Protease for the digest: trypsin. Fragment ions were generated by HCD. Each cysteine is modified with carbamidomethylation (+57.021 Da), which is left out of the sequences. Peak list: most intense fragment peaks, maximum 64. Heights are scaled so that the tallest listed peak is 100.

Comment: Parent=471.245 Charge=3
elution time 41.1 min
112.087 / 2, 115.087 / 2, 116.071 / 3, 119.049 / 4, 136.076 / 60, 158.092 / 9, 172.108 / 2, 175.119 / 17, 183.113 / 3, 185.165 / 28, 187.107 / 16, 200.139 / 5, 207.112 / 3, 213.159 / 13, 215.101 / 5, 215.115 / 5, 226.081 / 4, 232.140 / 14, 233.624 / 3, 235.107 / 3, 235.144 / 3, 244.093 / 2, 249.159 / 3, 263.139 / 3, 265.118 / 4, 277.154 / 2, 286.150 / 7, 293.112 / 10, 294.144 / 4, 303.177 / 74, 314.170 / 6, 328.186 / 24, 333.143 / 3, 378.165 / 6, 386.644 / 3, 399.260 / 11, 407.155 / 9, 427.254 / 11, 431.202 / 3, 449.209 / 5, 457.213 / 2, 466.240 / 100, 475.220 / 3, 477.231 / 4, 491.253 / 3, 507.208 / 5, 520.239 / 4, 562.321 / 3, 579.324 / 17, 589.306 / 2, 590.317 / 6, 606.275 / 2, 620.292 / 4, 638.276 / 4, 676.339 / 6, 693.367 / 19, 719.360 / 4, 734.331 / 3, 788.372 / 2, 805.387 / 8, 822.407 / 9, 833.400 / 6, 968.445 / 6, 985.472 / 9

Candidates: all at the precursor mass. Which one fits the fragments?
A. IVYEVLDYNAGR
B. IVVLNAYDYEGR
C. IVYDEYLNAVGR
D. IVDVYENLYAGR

D.

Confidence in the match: near certain
Assigned peaks:
* 175.119 = y_1
* 232.140 = y_2
* 303.177 = y_3
* 466.240 = y_4
* 233.624 = y_4++
* 579.324 = y_5
* 693.367 = y_6
* 822.407 = y_7
* 985.472 = y_8
* 213.159 = b_2
* 328.186 = b_3
* 427.254 = b_4
* 590.317 = b_5
* 719.360 = b_6
* 833.400 = b_7
* 158.092 = y_1-NH3
* 215.115 = y_2-NH3
* 286.150 = y_3-NH3
* 449.209 = y_4-NH3
* 676.339 = y_6-NH3
* 805.387 = y_7-NH3
* 968.445 = y_8-NH3
* 185.165 = a_2
* 399.260 = a_4
* 562.321 = a_5
* 187.107 = internal VD-CO
* 207.112 = internal YA-CO
* 215.101 = internal VD
* 226.081 = internal EN-H2O
* 235.107 = internal YA
* 235.144 = internal VY-CO
* 244.093 = internal EN
* 249.159 = internal LY-CO
* 263.139 = internal VY
* 265.118 = internal YE-CO
* 277.154 = internal LY
* 293.112 = internal YE
* 314.170 = internal VDV
* 378.165 = internal DVY
* 407.155 = internal YEN
* 477.231 = internal VDVY
* 507.208 = internal DVYE
* 520.239 = internal YENL
* 112.087 = immonium R-NH3
* 136.076 = immonium Y